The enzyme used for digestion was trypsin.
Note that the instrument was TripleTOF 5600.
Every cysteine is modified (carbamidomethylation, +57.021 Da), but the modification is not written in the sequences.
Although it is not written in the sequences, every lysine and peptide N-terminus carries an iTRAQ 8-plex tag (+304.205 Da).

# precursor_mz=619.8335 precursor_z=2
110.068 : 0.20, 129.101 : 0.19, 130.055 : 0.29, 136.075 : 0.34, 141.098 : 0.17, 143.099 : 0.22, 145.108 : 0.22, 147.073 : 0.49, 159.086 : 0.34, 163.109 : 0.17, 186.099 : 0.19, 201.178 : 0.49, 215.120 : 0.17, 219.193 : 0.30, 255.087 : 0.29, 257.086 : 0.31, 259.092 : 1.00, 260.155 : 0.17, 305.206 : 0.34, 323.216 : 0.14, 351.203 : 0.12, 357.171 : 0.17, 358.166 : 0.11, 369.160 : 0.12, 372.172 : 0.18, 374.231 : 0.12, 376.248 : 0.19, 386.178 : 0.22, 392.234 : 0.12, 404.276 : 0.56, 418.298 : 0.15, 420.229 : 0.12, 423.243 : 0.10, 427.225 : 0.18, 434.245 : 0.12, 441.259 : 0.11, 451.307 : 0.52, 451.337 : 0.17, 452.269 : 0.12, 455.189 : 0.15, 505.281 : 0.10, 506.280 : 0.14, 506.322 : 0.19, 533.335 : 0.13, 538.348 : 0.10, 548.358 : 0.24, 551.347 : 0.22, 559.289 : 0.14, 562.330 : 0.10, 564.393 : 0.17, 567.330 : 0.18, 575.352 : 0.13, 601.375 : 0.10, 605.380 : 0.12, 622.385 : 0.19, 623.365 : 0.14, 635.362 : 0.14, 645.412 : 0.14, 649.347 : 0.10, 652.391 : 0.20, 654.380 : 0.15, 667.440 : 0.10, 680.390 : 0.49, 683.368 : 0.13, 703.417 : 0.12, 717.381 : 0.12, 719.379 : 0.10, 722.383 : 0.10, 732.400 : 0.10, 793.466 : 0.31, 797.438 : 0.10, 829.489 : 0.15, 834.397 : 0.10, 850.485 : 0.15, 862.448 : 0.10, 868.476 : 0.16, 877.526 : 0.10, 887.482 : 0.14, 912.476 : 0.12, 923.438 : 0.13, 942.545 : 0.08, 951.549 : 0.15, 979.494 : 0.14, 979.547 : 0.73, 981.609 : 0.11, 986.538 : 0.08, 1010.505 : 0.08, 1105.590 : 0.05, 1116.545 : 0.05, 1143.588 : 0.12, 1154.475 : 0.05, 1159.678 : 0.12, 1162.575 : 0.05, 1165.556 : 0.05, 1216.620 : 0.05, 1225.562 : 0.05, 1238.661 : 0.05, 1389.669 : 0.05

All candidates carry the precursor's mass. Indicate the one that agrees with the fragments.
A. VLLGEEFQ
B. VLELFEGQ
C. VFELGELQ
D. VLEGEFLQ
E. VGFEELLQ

Which one? C, VFELGELQ. Matching the b and y ions to the spectrum gives 2 for A, 2 for B, 9 for C, 5 for D and 4 for E.

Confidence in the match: 99%
Peaks accounted for: y1-NH3 = 130.055, y1 = 147.073, y2 = 260.155, cleaved tag = 305.206, y3-NH3 = 372.172, b1 = 404.276, b2-H2O = 533.335, b2 = 551.347, y5 = 559.289, a3 = 652.391, b3 = 680.390, b4 = 793.466, b5 = 850.485, b6 = 979.547, parent = 1238.661